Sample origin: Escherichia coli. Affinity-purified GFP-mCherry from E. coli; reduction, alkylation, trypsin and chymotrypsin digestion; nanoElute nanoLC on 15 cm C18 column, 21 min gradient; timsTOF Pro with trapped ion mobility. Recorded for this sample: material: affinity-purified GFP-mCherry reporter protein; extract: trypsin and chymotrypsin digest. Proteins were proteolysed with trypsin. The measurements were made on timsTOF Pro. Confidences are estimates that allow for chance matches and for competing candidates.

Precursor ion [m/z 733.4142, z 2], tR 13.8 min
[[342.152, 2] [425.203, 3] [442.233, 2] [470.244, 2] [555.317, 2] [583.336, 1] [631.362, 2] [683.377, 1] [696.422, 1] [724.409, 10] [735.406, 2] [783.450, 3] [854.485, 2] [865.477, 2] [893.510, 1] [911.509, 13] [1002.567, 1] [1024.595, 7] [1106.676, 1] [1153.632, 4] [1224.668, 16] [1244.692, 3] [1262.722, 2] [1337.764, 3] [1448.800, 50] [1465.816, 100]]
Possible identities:
- QIAEIGASLIKHW 99%
Calculated monoisotopic mass: 1464.8089 Da
Precursor mass error: +3.4 ppm
Matched intensity: 77%
Bond coverage: 12 of 12
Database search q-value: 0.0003
From protein: Beta-lactamase (blaTEM-1, Q4AE67)
Residues: 274-286
Observed mass: 1464.814 Da
Assignments:
ion	m/z
y2 +HW	342.152
y3 +K	470.244
y4 +I	583.336
y5 +L	696.422
y6 +S	783.450
y7 +A	854.485
y8 +G	911.509
y9 +I	1024.595
y10 +E	1153.632
y11 +A	1224.668
y12 +I	1337.764
b4	442.233
b5 +I	555.317
b7 +GA	683.377
b12++	631.362
y8-H2O	893.510
b4-NH3	425.203
b9-H2O	865.477
b11-H2O	1106.676
b12-NH3	1244.692
precursor-H2O++	724.409
precursor	1465.816